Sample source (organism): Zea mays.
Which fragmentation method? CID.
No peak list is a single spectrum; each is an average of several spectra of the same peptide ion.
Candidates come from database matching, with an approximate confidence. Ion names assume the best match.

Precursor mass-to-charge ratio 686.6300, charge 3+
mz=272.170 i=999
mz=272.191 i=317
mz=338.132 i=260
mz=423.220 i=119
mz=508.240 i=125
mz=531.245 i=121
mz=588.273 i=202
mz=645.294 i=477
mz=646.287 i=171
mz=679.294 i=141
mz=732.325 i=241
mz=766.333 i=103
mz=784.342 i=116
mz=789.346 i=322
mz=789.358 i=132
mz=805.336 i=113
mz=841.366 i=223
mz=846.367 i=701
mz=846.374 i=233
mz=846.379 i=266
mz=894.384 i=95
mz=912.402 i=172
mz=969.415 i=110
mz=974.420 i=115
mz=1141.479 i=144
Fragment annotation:
272.170: y2 +PR
531.245: y5 +GSD
588.273: y6 +G
645.294: y7 +G
732.325: y8 +S
789.346: y9 +G
846.367: y10 +G
974.420: y12 +GA
784.342: b9
841.366: b10 +G
912.402: b11 +A
969.415: b12 +G
1141.479: b14 +DG
338.132: b3-H2O
508.240: b5-H2O
679.294: b8-H2O
766.333: b9-H2O
894.384: b11-H2O
646.287: y7 M+1
Plausible peptides:
* EPELGGGGSGAGDGAGGSGGGSDPR 0.99
PTMs: none | Elemental formula: C79H124N28O37 | Monoisotopic mass: 2056.8682 Da | Matched intensity: 80% | Bonds covered: 13 of 24